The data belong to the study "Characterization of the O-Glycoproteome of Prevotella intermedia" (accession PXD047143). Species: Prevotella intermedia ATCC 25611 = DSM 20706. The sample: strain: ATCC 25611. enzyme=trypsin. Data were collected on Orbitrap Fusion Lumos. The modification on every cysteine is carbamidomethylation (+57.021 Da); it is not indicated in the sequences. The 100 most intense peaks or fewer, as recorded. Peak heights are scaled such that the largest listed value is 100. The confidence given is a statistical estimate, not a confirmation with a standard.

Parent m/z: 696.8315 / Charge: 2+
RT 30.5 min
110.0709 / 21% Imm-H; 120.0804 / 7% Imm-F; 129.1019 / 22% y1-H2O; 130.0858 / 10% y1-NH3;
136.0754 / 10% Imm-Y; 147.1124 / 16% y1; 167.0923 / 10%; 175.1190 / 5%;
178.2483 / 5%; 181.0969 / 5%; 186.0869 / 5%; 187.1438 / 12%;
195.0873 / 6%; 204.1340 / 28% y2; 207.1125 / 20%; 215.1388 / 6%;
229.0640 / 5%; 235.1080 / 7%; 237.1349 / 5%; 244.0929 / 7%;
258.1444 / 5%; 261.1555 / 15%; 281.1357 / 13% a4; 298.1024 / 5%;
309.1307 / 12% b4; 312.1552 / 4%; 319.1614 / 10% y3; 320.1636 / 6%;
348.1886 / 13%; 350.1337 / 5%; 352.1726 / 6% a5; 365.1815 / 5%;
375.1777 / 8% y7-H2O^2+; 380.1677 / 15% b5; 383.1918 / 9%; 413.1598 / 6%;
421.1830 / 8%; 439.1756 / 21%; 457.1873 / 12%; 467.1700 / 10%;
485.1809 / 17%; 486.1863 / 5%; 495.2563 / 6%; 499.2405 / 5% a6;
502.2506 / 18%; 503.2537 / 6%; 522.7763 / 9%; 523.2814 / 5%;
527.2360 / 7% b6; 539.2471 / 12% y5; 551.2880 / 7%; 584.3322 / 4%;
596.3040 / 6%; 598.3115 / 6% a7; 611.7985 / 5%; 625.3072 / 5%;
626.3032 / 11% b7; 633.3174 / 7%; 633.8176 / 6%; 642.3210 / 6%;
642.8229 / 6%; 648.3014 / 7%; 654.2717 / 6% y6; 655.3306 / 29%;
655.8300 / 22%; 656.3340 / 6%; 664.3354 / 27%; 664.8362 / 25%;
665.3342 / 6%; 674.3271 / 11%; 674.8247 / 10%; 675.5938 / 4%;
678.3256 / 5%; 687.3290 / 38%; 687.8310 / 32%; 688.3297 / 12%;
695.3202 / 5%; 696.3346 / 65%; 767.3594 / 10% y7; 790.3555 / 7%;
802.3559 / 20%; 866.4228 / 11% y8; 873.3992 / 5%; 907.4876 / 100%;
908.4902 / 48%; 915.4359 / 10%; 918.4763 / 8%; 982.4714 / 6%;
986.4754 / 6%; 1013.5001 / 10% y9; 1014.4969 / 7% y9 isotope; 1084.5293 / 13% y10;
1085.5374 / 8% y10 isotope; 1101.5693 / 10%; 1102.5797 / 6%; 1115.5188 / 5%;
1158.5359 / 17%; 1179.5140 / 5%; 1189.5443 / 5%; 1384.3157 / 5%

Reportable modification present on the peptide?
None to report.

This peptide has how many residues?
It contains 14 residues.

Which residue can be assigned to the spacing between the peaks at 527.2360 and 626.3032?
Gap 99.0672: valine (V), residue mass 99.0684.

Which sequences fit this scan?
GGGHAFVIDGYDGK
ID confidence: near certain

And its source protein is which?
Trypsin (CTM58_04345, A0A2M8TTV5), residues 327 to 340; number of other genes with the same peptide: 13.